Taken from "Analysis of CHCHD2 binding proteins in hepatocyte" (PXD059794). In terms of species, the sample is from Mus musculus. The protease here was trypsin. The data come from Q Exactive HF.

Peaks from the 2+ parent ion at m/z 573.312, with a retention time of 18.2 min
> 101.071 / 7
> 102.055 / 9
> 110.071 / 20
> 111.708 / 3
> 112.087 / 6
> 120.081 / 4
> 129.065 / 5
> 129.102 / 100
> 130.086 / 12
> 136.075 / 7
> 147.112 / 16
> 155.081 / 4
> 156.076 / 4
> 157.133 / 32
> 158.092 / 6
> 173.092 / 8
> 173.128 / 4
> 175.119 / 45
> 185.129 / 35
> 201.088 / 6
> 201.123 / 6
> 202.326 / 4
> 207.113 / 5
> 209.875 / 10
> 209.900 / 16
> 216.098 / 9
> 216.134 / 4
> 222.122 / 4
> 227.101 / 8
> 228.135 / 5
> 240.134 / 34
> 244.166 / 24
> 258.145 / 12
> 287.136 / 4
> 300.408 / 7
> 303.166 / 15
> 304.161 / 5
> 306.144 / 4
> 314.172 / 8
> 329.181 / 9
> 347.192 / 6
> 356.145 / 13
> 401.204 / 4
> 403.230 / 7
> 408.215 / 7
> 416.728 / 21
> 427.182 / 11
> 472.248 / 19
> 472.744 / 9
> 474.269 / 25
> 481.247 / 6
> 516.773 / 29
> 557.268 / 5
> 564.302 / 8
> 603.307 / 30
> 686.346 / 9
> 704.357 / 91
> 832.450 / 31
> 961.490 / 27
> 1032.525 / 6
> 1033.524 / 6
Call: LAEKTEAVER (confidence 0.99)
Modified residues: none
Calculated monoisotopic mass: 1144.6088 Da
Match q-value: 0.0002
Protein: Myosin-14 (Myh14, Q6URW6)
Species: Mus musculus
Neutral mass: 1144.609 Da
Identified fragments: y6 (704.357), y1 (175.119), b2 (185.129), EK-H2O internal (240.134), a2 (157.133), y7 (832.450), y5 (603.307), y9 2+ (516.773), y8 (961.490), y4 (474.269), y7 2+ (416.728), y8-H2O 2+ (472.248), EK internal (258.145), immonium E (102.055), AEK internal (329.181), y6-H2O (686.346), y8-NH3 2+ (472.744), b3 (314.172), parent-H2O 2+ (564.302), AE-CO internal (173.092), y7-NH3 2+ (408.215), y3 (403.230), y1-NH3 (158.092), y8 2+ (481.247), immonium R-NH3 (112.087), y9 13C (1033.524), y9 (1032.525), AE internal (201.088), y2 (304.161), y2-NH3 (287.136), TEAV internal (401.204)